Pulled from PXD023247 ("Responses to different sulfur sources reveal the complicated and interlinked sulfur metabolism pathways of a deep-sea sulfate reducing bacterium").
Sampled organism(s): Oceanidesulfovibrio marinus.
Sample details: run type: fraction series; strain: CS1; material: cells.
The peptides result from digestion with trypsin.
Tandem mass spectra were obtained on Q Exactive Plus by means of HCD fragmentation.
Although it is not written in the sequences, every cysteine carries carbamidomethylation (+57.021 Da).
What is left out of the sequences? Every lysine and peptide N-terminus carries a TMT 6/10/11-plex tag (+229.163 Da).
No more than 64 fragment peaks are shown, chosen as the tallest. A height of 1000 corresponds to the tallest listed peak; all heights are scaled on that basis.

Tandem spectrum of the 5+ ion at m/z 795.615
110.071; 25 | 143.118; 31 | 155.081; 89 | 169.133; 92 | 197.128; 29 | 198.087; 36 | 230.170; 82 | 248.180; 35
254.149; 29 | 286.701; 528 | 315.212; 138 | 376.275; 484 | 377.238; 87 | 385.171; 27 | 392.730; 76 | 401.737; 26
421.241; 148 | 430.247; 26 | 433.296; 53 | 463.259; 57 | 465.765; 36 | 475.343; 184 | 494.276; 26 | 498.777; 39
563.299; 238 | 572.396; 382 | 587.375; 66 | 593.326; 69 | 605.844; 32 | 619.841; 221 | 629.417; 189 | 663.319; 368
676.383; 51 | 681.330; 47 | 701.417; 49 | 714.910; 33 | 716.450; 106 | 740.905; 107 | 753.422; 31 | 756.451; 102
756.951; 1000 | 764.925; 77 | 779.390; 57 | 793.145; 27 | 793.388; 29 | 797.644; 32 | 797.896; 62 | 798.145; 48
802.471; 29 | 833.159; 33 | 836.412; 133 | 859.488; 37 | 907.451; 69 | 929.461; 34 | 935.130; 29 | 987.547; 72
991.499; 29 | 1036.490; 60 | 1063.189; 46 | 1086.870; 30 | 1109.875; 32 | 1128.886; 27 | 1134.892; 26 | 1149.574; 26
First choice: FPIGGTGAGITNIVHTQGW(diox)VHCHTPATDASGPVK
Reliability: 0.30
Observed mass: 3973.039 Da
Fragment annotation: 376.275 -> y1 | 475.343 -> y2 | 572.396 -> y3 | 286.701 -> y3²⁺ | 629.417 -> y4 | 315.212 -> y4²⁺ | 716.450 -> y5 | 377.238 -> b1 | 587.375 -> b3 | 701.417 -> b5 | 802.471 -> b6 | 859.488 -> b7 | 987.547 -> b9 | 935.130 -> b24³⁺ | 1063.189 -> b28³⁺ | 1086.870 -> b29³⁺ | 1134.892 -> b31³⁺ | 254.149 -> internal-GPV | 385.171 -> internal-PATD | 110.071 -> imm. H | 230.170 -> intact tag